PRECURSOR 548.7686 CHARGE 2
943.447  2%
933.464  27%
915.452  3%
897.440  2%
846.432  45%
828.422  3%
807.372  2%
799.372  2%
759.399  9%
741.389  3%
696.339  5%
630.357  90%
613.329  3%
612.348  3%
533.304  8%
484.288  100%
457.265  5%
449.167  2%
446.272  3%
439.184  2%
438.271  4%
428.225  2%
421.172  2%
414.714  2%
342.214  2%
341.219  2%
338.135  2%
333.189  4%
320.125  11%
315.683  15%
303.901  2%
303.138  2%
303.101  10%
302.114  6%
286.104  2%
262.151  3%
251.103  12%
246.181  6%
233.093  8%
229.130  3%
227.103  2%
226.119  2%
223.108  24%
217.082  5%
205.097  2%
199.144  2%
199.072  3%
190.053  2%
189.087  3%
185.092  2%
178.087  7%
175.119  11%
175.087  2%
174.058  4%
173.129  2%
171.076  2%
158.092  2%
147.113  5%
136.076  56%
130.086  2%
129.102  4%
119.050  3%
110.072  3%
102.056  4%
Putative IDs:
- YSSEPSLASR [very high]
Modified residues: none | Theoretical neutral mass: 1095.5197 Da | Mass error: +2.7 ppm | Cleavages seen: 9 of 9 | From protein: Lactoperoxidase (LPO, P22079) | Position in protein: 310-319 | Residues the ladder does not order: none
Matched peaks: 175.119 (y1) | 262.151 (y2) | 333.189 (y3) | 446.272 (y4) | 533.304 (y5) | 630.357 (y6) | 315.683 (y6++) | 759.399 (y7) | 846.432 (y8) | 933.464 (y9) | 251.103 (b2) | 338.135 (b3) | 158.092 (y1-NH3) | 612.348 (y6-H2O) | 613.329 (y6-NH3) | 741.389 (y7-H2O) | 828.422 (y8-H2O) | 414.714 (y8-H2O++) | 915.452 (y9-H2O) | 233.093 (b2-H2O) | 320.125 (b3-H2O) | 449.167 (b4-H2O) | 223.108 (a2) | 185.092 (PS internal) | 189.087 (SE-CO internal) | 199.072 (SE-H2O internal) | 217.082 (SE internal) | 227.103 (EP internal) | 102.056 (imm. E) | 136.076 (imm. Y)

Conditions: Organism of origin: Homo sapiens. Conditions of this sample: material: stimulated saliva; extract: LysC and trypsin digest; method: nano-LC C18 reversed phase, Q Exactive HF, top12 DDA HCD. Fragmentation by HCD.